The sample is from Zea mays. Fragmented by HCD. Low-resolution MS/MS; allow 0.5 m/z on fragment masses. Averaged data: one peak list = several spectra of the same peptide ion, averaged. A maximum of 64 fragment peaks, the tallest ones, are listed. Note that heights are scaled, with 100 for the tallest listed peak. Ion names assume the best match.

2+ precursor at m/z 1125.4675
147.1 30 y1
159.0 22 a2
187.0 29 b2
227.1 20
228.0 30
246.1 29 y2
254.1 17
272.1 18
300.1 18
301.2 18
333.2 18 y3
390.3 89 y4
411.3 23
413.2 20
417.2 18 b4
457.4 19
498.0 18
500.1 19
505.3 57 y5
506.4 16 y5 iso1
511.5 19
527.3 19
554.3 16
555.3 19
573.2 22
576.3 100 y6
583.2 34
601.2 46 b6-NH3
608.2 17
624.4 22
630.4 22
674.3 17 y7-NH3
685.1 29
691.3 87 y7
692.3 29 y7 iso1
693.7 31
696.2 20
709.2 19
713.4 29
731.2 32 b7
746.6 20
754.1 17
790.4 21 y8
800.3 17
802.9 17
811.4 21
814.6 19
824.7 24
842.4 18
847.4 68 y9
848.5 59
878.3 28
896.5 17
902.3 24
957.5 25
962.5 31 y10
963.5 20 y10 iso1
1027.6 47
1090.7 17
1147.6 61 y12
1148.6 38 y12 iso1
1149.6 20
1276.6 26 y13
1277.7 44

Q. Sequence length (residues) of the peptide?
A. 22 residues.

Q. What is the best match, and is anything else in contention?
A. GEDDSNLNEEGQDGVDADGSVK, probability 0.99

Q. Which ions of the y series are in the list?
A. y1, y2, y3, y4, y5, y6, y7, y8, y9, y10, y12 and y13.

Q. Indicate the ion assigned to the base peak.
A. At m/z 576.3 the ion is y6, which denotes the last 6 residues (ADGSVK), charge 1+.